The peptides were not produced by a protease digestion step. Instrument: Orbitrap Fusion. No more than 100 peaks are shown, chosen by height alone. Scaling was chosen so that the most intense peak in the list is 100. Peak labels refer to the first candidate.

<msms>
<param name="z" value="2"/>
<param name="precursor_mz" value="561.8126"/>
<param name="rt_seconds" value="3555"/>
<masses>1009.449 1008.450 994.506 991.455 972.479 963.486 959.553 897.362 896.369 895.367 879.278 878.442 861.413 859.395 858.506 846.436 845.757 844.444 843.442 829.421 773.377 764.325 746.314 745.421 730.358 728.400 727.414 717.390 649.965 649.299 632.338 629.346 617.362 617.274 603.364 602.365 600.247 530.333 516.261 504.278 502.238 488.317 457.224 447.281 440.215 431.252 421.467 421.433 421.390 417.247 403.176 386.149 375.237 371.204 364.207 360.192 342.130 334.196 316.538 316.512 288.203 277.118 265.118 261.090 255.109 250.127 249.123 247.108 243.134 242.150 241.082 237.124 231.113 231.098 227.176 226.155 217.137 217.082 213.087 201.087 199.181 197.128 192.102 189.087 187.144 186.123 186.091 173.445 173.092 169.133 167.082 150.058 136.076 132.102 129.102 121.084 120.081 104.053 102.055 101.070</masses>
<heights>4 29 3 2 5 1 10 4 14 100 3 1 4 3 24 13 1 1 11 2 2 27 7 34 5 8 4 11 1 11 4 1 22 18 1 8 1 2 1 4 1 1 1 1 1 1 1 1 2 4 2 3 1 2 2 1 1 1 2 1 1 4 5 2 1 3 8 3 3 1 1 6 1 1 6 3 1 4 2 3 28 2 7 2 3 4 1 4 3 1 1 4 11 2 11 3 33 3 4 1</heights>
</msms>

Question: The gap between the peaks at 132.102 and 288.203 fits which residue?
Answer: For a gap of 156.101, the match is arginine (R), with residue mass 156.101.

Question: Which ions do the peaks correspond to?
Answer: 101.070 imm Q, 102.055 imm E, 132.102 y(1), 136.076 imm Y, 237.124 a(2), 247.108 b(2)-H2O, 265.118 b(2), 288.203 y(2), 360.192 b(3)-H2O, 364.207 y(6)-H2O 2+, 417.247 y(3), 530.333 y(4), 617.362 y(5), 727.414 y(6)-H2O, 728.400 y(6)-NH3, 745.421 y(6), 858.506 y(7), 959.553 y(8)

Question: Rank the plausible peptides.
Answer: YTIQSIERI
Confidence: 0.99

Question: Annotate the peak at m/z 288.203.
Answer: m/z 288.203: y(2), the last 2 residues (RI), charge 1+.